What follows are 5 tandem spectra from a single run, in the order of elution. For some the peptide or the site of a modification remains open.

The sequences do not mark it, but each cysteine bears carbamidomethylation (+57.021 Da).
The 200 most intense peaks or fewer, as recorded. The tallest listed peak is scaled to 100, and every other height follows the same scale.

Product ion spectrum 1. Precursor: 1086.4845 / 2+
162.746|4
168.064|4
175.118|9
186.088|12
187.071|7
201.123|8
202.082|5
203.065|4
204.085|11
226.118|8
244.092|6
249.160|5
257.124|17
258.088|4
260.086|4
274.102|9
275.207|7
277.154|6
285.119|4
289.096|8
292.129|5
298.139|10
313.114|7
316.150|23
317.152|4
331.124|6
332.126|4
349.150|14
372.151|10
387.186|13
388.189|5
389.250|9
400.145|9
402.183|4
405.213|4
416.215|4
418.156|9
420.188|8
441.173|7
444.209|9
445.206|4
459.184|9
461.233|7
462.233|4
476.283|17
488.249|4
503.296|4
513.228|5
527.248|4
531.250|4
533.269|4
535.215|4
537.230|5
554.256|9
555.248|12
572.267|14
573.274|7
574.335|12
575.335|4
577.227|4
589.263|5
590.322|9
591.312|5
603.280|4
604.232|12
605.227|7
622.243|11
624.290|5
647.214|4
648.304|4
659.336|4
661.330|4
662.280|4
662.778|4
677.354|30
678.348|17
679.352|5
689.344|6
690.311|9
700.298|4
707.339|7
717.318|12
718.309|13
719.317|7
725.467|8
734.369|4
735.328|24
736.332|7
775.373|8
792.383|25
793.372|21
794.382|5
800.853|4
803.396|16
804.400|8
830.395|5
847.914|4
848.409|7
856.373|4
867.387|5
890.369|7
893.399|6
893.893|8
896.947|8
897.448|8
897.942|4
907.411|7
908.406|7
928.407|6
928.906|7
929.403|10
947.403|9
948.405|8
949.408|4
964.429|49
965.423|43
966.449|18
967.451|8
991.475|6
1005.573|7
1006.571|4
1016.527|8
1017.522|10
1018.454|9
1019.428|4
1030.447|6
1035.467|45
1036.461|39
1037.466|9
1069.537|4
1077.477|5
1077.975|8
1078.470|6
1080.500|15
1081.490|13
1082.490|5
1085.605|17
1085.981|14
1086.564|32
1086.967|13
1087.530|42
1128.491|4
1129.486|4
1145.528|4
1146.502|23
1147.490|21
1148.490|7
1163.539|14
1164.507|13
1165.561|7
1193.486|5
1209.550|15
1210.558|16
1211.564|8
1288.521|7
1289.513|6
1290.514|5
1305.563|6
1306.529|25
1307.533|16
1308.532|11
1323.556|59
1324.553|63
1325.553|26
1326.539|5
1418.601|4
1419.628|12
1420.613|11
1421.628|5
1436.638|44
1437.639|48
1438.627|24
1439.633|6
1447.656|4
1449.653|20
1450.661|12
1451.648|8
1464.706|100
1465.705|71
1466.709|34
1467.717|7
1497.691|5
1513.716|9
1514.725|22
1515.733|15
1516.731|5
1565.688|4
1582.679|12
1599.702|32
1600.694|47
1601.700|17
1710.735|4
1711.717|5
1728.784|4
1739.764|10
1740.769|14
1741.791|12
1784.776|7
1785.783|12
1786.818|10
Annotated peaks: 1324.553 is y12 iso1 | 1323.556 is y12 | 964.429 is y9 | 1437.639 is y13 iso1 | 1600.694 is y14 iso1 | 1035.467 is y10 | 1436.638 is y13 | 1599.702 is y14 | 677.354 is y6 | 1325.553 is y12 iso2 | 792.383 is y7 | 1306.529 is y12-NH3 | 735.328 is b7 | 316.150 is b3 | 1146.502 is y11-NH3 | 1601.700 is y14 iso2 | 257.124 is AGQ internal | 476.283 is y4 | 1307.533 is y12-NH3 iso1 | 572.267 is b6 | 349.150 is GQY internal | 1085.981 is prec^2 | 718.309 is b7-NH3 | 387.186 is b4 | 186.088 is GQ internal | 1785.783 is y16 iso1 | 1582.679 is y14-NH3 | 717.318 is b7-H2O | 1308.532 is y12-NH3 iso2 | 298.139 is b3-H2O | 372.151 is DAGQ internal | 929.403 is y17^2 iso2 | 554.256 is b6-H2O | 444.209 is b5 | 590.322 is y5 | 389.250 is y3 | 947.403 is y9-NH3 | 274.102 is SDA internal | 420.188 is AGQY internal | 948.405 is y9-NH3 iso1 | 289.096 is CQ internal | 201.123 is b2 | 1077.975 is prec-NH3^2 iso1 | 275.207 is y2 | 908.406 is y8 iso1 | 719.317 is b7-NH3 iso1 | 573.274 is b6 iso1 | 736.332 is b7 iso1 | 928.906 is y17^2 iso1 | 848.409 is b8 | 907.411 is y8 | 187.071 is DA internal | 1784.776 is y16 | 1078.470 is prec-NH3^2 iso2 | 331.124 is SDAG internal | 928.407 is y17^2 | 277.154 is YL internal | 244.092 is DAG internal | 249.160 is YL-CO internal | 292.129 is QY internal | 388.189 is b4 iso1 | 1077.477 is prec-NH3^2 | 202.082 is SN internal | 830.395 is b8-H2O | 416.215 is a5 | 203.065 is SD internal | 462.233 is GQYL internal | 1710.735 is y15-NH3 | 405.213 is QYL internal | 662.280 is y12^2 | 949.408 is y9-NH3 iso2 | 317.152 is b3 iso1 | 662.778 is y12^2 iso1
Putative IDs: {"LSDAGQYLCQAGDDSNSNKK with an M+1 precursor": 0.90}
Theoretical neutral mass: 2169.9597 Da
Source protein: Polymeric immunoglobulin receptor (PIGR, P01833)
Protein positions: 212-231
Protein's organism: Homo sapiens

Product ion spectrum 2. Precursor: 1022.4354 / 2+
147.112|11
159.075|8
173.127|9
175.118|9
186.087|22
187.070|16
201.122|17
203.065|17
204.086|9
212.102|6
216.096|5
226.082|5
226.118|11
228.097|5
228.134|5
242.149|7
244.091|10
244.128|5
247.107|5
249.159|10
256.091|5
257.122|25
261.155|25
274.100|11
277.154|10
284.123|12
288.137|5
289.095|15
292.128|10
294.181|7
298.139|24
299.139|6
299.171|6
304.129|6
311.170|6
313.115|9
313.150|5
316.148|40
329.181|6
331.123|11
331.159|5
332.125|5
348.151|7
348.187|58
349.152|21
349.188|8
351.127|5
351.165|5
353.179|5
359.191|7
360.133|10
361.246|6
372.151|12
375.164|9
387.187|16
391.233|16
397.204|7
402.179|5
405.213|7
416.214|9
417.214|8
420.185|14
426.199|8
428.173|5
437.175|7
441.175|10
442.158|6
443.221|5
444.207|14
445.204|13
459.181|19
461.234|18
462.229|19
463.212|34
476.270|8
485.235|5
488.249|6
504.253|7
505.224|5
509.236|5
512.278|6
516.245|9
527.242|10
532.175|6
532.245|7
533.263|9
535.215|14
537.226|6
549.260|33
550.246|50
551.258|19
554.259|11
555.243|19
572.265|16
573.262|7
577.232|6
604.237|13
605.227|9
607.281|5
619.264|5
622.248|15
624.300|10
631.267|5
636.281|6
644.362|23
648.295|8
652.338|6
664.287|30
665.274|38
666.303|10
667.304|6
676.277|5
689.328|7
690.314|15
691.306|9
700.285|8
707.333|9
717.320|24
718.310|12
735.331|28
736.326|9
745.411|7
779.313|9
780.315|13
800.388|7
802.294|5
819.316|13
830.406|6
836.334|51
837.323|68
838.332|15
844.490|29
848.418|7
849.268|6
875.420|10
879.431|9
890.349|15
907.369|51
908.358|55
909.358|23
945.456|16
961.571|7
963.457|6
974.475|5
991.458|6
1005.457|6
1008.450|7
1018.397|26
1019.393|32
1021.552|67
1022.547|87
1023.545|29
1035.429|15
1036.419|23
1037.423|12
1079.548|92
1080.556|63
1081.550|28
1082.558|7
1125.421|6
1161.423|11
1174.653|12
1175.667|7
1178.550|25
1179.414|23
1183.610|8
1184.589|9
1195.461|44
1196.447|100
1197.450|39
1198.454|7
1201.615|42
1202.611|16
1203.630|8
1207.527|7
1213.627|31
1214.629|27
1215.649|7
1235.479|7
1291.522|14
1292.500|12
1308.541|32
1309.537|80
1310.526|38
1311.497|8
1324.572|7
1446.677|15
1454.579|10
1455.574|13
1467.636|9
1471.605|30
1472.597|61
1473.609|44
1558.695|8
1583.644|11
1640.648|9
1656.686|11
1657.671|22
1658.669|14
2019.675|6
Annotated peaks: 1196.447 is y11 | 1309.537 is y12 | 837.323 is y8 | 1472.597 is y13 | 348.187 is y3 | 908.358 is y9 | 550.246 is y5 | 1473.609 is y13 iso1 | 316.148 is b3 | 1197.450 is y11 iso1 | 665.274 is y6 | 463.212 is y4 | 1019.393 is y10-NH3 | 735.331 is b7 | 1018.397 is y10-H2O | 261.155 is y2 | 257.122 is AGQ internal | 298.139 is b3-H2O | 717.320 is b7-H2O | 1179.414 is y11-NH3 | 909.358 is y9 iso1 | 1036.419 is y10 | 186.087 is GQ internal | 1657.671 is y15 | 349.152 is GQY internal | 555.243 is b6-NH3 | 203.065 is SD internal | 201.122 is b2 | 572.265 is b6 | 187.070 is DA internal | 387.187 is b4 | 890.349 is y9-H2O | 289.095 is CQ internal | 838.332 is y8 iso1 | 1658.669 is y15 iso1 | 420.185 is AGQY internal | 1291.522 is y12-H2O | 444.207 is b5 | 445.204 is y4-H2O | 1455.574 is y13-NH3 | 819.316 is y8-H2O | 372.151 is DAGQ internal | 718.310 is b7-NH3 | 1037.423 is y10 iso1 | 1292.500 is y12-NH3 | 1583.644 is y14-NH3 | 331.123 is SDAG internal | 554.259 is b6-H2O | 147.112 is y1 | 274.100 is SDA internal | 244.091 is DAG internal | 1454.579 is y13-H2O | 249.159 is YL-CO internal | 360.133 is CQA internal | 277.154 is YL internal | 292.128 is QY internal | 173.127 is a2 | 1640.648 is y15-NH3 | 707.333 is a7 | 416.214 is a5 | 159.075 is DA-CO internal | 349.188 is y3 iso1 | 426.199 is b5-H2O | 1198.454 is y11 iso2 | 848.418 is b8 | 1008.450 is b9 | 359.191 is a4 | 405.213 is QYL internal | 1207.527 is b11 | 830.406 is b8-H2O | 299.139 is b3-H2O iso1 | 244.128 is y2-NH3 | 256.091 is SDA-H2O internal | 332.125 is SDAG internal iso1 | 331.159 is y3-NH3 | 402.179 is LCQ internal
Putative IDs: {"LSDAGQYLCQAGDDSN(deam)SNK": 0.80}

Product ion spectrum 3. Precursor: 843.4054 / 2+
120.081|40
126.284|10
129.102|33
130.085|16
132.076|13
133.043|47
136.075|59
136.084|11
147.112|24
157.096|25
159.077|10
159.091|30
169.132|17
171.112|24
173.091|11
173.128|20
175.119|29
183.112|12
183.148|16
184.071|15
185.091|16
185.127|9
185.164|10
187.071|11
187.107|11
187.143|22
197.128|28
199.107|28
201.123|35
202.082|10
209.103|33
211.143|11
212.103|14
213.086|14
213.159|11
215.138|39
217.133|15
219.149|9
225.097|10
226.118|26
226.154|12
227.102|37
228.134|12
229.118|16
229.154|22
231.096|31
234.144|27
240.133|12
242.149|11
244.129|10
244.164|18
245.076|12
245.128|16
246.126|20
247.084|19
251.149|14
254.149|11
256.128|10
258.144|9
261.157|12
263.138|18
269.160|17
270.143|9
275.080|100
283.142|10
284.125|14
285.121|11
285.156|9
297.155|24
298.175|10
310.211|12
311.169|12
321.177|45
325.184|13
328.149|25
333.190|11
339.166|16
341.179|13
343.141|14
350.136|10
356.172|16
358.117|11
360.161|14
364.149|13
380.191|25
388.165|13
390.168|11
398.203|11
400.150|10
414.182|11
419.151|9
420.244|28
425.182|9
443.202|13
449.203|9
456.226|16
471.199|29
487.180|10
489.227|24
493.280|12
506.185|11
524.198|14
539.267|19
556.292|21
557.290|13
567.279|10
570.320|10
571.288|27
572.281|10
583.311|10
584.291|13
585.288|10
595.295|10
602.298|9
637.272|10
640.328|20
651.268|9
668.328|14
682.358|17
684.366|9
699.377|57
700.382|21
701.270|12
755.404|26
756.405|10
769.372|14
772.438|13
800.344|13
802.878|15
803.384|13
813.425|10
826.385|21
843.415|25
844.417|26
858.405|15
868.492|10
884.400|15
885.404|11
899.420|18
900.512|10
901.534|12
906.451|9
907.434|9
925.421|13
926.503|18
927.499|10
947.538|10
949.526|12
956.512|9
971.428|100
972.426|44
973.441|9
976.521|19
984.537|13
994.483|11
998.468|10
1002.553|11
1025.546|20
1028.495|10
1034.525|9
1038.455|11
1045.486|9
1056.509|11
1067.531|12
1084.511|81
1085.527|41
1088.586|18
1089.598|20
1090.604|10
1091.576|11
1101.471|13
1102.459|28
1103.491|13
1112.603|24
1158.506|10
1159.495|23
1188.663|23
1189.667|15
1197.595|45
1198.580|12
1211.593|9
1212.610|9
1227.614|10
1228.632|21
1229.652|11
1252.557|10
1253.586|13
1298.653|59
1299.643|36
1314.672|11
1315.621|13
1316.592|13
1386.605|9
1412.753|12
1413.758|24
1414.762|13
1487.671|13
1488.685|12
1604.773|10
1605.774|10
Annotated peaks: 971.428 is y9 | 275.080 is b3 | 1084.511 is y10 | 1298.653 is y12 | 136.075 is immonium Y | 133.043 is immonium C(cam) | 321.177 is y3 | 1197.595 is y11 | 972.426 is y9 iso1 | 129.102 is y1-H2O | 471.199 is b5-H2O | 420.244 is y4 | 234.144 is y2 | 147.112 is y1 | 640.328 is y6 | 247.084 is a3 | 899.420 is b9-H2O | 130.085 is y1-NH3 | 884.400 is y8 | 769.372 is y7 | 388.165 is b4 | 584.291 is b6-H2O | 1103.491 is b11 | 885.404 is y8 iso1 | 583.311 is y5 | 350.136 is EGY internal | 449.203 is EGYV internal | 602.298 is b6
Putative IDs: {"GGCITLISS(fo)EGYVSSK": 0.85}
Theoretical neutral mass: 1684.7978 Da
Source protein: Polymeric immunoglobulin receptor (PIGR, P01833)
Protein positions: 62-77
Protein's organism: Homo sapiens

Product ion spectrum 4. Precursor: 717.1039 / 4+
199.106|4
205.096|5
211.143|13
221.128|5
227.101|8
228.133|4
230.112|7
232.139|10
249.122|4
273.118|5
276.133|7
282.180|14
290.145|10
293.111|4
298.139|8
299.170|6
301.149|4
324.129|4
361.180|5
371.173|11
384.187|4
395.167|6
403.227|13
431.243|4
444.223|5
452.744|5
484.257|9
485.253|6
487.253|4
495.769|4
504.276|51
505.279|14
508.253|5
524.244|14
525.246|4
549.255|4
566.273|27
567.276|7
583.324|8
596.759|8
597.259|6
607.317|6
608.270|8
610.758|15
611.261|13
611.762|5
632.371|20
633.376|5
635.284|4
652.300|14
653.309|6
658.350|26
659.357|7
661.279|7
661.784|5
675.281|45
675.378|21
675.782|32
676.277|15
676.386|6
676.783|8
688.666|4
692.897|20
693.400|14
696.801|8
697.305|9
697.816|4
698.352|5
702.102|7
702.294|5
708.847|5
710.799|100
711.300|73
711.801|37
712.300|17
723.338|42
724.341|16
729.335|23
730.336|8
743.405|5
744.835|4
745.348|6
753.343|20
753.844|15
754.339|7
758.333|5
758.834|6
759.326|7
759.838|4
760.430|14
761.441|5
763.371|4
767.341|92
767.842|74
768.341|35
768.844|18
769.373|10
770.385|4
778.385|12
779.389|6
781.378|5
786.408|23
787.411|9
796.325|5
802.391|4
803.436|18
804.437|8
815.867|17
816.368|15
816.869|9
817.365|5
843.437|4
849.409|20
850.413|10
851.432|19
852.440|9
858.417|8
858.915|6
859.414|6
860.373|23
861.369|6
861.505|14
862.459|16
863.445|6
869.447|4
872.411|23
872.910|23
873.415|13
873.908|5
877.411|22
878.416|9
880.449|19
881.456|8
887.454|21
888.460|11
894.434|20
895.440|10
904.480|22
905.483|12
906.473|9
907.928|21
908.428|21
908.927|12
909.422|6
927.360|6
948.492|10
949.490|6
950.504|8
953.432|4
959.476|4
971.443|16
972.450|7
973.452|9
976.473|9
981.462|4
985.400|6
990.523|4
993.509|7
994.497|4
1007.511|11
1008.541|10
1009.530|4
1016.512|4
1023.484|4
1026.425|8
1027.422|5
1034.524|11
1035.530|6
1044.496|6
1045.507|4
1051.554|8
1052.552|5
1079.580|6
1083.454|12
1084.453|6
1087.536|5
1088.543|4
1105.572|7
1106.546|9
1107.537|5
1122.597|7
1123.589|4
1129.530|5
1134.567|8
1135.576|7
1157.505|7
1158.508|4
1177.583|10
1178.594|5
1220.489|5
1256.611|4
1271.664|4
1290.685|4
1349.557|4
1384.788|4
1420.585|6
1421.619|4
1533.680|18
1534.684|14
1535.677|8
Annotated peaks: 710.799 is b13^2 | 767.341 is b14^2 | 767.842 is b14^2 iso1 | 711.300 is b13^2 iso1 | 504.276 is y4 | 675.281 is b12^2 | 711.801 is b13^2 iso2 | 768.341 is b14^2 iso2 | 675.782 is b12^2 iso1 | 658.350 is y5-NH3 | 872.411 is b16^2 | 786.408 is y6-NH3 | 872.910 is b16^2 iso1 | 904.480 is y7 | 887.454 is y7-NH3 | 675.378 is y5 | 907.928 is b17^2 | 908.428 is b17^2 iso1 | 803.436 is y6 | 768.844 is b14^2 iso3 | 1533.680 is b14 | 815.867 is b15^2 | 712.300 is b13^2 iso3 | 676.277 is b12^2 iso2 | 610.758 is b11^2 | 816.368 is b15^2 iso1 | 282.180 is ALP internal | 505.279 is y4 iso1 | 1534.684 is b14 iso1 | 873.415 is b16^2 iso2 | 403.227 is y3 | 211.143 is LP internal | 611.261 is b11^2 iso1 | 905.483 is y7 iso1 | 1083.454 is b10 | 908.927 is b17^2 iso2 | 1034.524 is y8-NH3 | 888.460 is y7-NH3 iso1 | 290.145 is y2 | 816.869 is b15^2 iso2 | 1106.546 is y19-H2O^2 | 787.411 is y6-NH3 iso1 | 676.783 is b12^2 iso3 | 1051.554 is y8 | 1026.425 is b9 | 1535.677 is b14 iso2 | 804.437 is y6 iso1 | 659.357 is y5-NH3 iso1 | 1122.597 is y9 | 230.112 is TQ internal | 927.360 is b8 | 676.386 is y5 iso1 | 758.834 is b14-NH3^2 | 1420.585 is b13 | 909.422 is b17^2 iso3 | 1084.453 is b10 iso1 | 1035.530 is y8-NH3 iso1 | 395.167 is GHEA internal | 817.365 is b15^2 iso3 | 611.762 is b11^2 iso2 | 1027.422 is b9 iso1 | 221.128 is TF-CO internal | 1052.552 is y8 iso1 | 758.333 is b14-H2O^2 | 452.744 is y7^2 | 273.118 is y2-NH3 | 796.325 is b7 | 702.294 is b13-NH3^2 | 487.253 is y4-NH3 | 981.462 is b18^2 | 301.149 is b3 | 384.187 is b4-H2O | 249.122 is TF internal | 1023.484 is b19-NH3^2 | 1349.557 is b12 | 324.129 is GHE internal
Putative IDs: {"KGDTFSCMVGHEALPLAFTQK(carb)TIDR": 0.90}
Theoretical neutral mass: 2864.3949 Da
Source protein: Immunoglobulin heavy constant alpha 1 (IGHA1, P01876)
Protein positions: 307-331
Protein's organism: Homo sapiens

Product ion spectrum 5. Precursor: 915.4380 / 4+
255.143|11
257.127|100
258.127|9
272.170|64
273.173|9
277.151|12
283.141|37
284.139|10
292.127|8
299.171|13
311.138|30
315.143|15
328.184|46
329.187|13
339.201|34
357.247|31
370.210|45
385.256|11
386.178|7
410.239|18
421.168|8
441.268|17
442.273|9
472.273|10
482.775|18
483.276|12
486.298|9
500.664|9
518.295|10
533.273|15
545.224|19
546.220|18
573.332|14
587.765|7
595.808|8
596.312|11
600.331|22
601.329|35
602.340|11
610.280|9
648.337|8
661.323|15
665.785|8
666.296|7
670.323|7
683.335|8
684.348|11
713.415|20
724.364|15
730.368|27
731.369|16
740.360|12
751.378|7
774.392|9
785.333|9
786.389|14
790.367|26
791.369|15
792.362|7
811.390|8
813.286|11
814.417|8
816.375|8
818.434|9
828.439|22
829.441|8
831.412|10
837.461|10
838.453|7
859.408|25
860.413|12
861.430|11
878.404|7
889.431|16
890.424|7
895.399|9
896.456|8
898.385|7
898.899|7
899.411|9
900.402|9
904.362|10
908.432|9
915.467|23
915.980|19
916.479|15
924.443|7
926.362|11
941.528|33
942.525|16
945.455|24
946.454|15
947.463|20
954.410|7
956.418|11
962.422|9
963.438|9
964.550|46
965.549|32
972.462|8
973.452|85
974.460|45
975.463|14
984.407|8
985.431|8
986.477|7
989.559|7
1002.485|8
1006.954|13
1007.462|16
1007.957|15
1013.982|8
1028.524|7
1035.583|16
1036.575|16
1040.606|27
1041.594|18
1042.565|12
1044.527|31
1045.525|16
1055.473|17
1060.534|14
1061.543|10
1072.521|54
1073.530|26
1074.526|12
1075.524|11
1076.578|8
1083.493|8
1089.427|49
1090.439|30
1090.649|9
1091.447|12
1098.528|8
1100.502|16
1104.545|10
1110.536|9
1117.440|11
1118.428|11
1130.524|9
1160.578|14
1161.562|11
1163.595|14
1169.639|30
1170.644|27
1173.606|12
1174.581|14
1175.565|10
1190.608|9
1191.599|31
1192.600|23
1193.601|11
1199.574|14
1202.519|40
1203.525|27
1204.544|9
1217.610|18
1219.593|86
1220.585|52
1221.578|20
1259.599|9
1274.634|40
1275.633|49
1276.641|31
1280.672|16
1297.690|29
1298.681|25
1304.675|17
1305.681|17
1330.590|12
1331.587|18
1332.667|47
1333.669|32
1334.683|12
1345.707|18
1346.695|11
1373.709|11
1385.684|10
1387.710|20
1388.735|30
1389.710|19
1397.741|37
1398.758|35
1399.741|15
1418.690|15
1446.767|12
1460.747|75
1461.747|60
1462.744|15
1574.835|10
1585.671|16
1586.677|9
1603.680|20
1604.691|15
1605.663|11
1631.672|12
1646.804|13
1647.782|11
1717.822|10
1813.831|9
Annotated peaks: 1219.593 is y10 | 973.452 is y8 | 1460.747 is y12 | 272.170 is y2 | 1461.747 is y12 iso1 | 1072.521 is y9 | 1089.427 is b10 | 1332.667 is y11 | 974.460 is y8 iso1 | 1202.519 is b11 | 601.329 is y5 | 339.201 is PIQ internal | 1333.669 is y11 iso1 | 1090.439 is b10 iso1 | 730.368 is y6 | 1203.525 is b11 iso1 | 1073.530 is y9 iso1 | 859.408 is y7 | 1603.680 is b15 | 545.224 is b10^2 | 1331.587 is b12 iso1 | 410.239 is PIQA internal | 1055.473 is y9-NH3 | 1007.462 is b19^2 iso1 | 1585.671 is b15-H2O | 731.369 is y6 iso1 | 1462.744 is y12 iso2 | 1007.957 is b19^2 iso2 | 1604.691 is b15 iso1 | 975.463 is y8 iso2 | 1646.804 is y13 | 299.171 is GQL internal | 1006.954 is b19^2 | 277.151 is b2 | 1330.590 is b12 | 1334.683 is y11 iso2 | 1074.526 is y9 iso2 | 1091.447 is b10 iso2 | 860.413 is y7 iso1 | 255.143 is y2-NH3 | 1075.524 is y9 iso3 | 385.256 is y3 | 956.418 is y8-NH3 | 596.312 is PIQAW internal | 1717.822 is y14 | 904.362 is b8 | 1586.677 is b15-H2O iso1 | 962.422 is b18-H2O^2 | 273.173 is y2 iso1 | 1813.831 is b17 | 486.298 is y4 | 665.785 is b12^2 | 386.178 is QAW internal | 1028.524 is y17^2 | 898.385 is b17-H2O^2 | 898.899 is b17-NH3^2
Putative IDs: {"YLCGAHSDGQLQEGSPIQAWQLFVNEES(fo)TIPR": 0.55, "YLCGAHSDGQLQEGSPIQAWQLFVNEEST(fo)IPR": 0.35}
Positional isomers that this scan does not fully resolve.
Source protein: Polymeric immunoglobulin receptor (PIGR, P01833)
Protein positions: 323-354
Protein's organism: Homo sapiens

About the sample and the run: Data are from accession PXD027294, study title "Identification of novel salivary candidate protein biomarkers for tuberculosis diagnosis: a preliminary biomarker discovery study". In terms of species, the sample is from Homo sapiens. Digested with trypsin. The mass spectrometer used was Q Exactive, with HCD as the fragmentation method.